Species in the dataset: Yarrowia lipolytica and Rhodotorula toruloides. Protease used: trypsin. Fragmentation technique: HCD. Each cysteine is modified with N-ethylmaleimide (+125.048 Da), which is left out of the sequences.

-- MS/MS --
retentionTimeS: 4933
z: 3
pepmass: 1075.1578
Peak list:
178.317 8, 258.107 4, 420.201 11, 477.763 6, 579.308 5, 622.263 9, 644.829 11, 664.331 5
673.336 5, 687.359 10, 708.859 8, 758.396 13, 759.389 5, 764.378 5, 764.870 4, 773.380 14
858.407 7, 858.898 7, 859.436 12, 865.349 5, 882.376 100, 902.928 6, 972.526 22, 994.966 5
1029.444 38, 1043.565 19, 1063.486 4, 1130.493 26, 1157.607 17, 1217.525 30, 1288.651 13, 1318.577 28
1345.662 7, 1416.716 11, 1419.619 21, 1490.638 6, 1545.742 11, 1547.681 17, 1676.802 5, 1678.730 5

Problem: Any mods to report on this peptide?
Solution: None to report.

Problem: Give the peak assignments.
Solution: 258.107: int. GAE, 420.201: y3, 477.763: b10-H2O^2, 579.308: b12^2, 622.263: y5, 644.829: b13^2, 664.331: b14-H2O^2, 673.336: b14^2, 687.359: b7, 708.859: b15^2, 758.396: b8, 764.378: b16-H2O^2, 764.870: b16-NH3^2, 773.380: b16^2, 858.407: b18-H2O^2, 858.898: b18-NH3^2, 859.436: b9, 865.349: y7-NH3, 882.376: y7, 902.928: b19^2, 972.526: b10, 994.966: b21-H2O^2, 1029.444: y8, 1043.565: b11, 1130.493: y9, 1157.607: b12, 1217.525: y10, 1288.651: b13, 1318.577: y11, 1345.662: b14, 1416.716: b15, 1419.619: y12, 1490.638: y13, 1545.742: b16, 1547.681: y14, 1676.802: b17, 1678.730: y15

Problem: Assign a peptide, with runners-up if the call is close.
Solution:
1. RMGATGLATIANMGAEMGATTSTFPYSDNMR 99%

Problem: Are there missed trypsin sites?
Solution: The sequence shows 1: after R1.

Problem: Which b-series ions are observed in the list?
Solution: b7, b8, b9, b10, b11, b12, b13, b14, b15, b16, b17 and b19.